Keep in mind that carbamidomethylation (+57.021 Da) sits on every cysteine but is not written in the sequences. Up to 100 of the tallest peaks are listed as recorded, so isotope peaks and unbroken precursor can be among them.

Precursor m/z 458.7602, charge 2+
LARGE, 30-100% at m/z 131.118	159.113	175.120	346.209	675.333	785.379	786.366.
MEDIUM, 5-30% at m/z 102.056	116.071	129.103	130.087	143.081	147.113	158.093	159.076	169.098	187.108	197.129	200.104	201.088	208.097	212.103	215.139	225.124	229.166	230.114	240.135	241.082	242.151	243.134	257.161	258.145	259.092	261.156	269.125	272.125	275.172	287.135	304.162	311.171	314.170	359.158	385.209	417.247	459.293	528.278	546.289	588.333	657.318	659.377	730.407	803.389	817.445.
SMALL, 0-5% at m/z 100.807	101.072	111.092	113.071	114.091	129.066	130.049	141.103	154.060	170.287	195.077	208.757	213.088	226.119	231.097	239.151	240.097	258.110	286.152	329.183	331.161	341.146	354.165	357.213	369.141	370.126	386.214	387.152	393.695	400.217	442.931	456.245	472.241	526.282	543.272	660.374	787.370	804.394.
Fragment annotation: y1 147.113, y2 275.172, y3 346.209, y5 588.333, y6 659.377, y7 730.407, y8 817.445, b2 187.108, b3 258.145, b4 329.183, y1-H2O 129.103, y1-NH3 130.087, y2-H2O 257.161, y8-H2O++ 400.217, b2-H2O 169.098, b3-H2O 240.135, b4-H2O 311.171, a2 159.113, SAA-H2O internal 212.103, SAA internal 230.114, AAE internal 272.125, AEI internal 314.170, SAAE internal 359.158, AAEI internal 385.209, Imm-Q 101.072, Imm-E 102.056, AAEI internal M+1 386.214
Best candidate: VSAAEIAQK - 99%
Molecular formula: C39H69N11O14 | Monoisotopic mass: 915.5025 Da | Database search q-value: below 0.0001 | Observed mass: 915.506 Da | Order not shown by the fragments: E5-I6
Probably co-isolated: LQEEIER [z=2] - y1 175.120, b2 242.151, y2 304.162, y3 417.247, y4 546.289, y5 675.333, y6 803.389

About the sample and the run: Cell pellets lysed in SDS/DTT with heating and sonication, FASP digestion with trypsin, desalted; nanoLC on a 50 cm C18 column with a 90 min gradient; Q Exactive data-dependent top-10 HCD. Sample conditions: material: cell pellet. The protease here was trypsin. Acquisition was done on Q Exactive.